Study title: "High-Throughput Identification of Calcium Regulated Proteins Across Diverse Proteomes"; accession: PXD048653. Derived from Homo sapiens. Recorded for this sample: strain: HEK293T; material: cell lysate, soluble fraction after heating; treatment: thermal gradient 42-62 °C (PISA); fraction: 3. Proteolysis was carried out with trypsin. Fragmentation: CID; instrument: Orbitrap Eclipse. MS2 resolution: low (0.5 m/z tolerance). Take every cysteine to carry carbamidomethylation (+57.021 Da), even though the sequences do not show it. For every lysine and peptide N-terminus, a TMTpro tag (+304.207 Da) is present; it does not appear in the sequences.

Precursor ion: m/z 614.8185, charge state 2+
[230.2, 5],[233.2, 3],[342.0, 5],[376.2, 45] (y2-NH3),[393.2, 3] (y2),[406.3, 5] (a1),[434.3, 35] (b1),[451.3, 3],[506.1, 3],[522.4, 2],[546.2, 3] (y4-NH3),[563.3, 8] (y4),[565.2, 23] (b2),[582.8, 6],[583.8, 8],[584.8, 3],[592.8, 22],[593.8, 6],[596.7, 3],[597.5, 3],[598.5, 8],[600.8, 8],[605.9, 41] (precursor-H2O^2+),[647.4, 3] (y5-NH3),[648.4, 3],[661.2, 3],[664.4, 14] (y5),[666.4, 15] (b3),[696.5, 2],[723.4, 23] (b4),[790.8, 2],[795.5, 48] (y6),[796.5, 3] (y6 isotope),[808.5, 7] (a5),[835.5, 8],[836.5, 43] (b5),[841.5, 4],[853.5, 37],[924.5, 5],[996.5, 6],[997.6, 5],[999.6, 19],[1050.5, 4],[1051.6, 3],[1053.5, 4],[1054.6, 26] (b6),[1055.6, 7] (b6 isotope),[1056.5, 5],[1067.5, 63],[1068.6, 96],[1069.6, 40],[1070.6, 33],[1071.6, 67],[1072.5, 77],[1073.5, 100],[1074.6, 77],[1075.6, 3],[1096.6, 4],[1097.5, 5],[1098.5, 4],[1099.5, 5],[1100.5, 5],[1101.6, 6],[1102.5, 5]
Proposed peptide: EMTGIW(diox)R - strong / EMTGLW(diox)R - very weak
Modified residues: dioxidation on W6
Cleavages seen: 6 of 6
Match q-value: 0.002
Residues whose order the peaks leave open: none